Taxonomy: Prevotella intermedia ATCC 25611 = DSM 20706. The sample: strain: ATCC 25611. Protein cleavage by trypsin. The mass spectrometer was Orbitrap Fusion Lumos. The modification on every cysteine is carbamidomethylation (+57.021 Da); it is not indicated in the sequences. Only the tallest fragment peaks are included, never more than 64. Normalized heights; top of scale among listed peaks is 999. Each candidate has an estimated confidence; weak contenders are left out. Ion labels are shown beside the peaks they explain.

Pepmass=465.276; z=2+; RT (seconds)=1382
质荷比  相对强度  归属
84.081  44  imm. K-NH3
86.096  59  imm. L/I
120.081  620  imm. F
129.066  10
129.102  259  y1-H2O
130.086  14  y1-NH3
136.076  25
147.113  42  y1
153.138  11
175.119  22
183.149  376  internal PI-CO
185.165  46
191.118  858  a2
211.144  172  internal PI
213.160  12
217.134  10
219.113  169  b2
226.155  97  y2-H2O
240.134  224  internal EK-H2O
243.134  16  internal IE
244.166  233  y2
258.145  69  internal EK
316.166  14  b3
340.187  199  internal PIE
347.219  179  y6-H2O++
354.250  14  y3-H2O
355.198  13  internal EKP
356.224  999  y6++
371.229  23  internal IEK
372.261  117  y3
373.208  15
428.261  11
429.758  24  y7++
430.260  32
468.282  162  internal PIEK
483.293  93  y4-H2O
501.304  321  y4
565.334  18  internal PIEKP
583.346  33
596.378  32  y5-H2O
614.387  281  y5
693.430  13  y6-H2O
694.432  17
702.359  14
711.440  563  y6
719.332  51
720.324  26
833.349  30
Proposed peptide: AFPIEKPK
Posterior probability: 99%
Modifications: none | Chemical formula: C45H72N10O11 | Theoretical neutral mass: 928.5382 Da | Backbone bonds with an ion: 7 of 7 | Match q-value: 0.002 | Neutral mass: 928.537 Da | Stretches of unproven order: none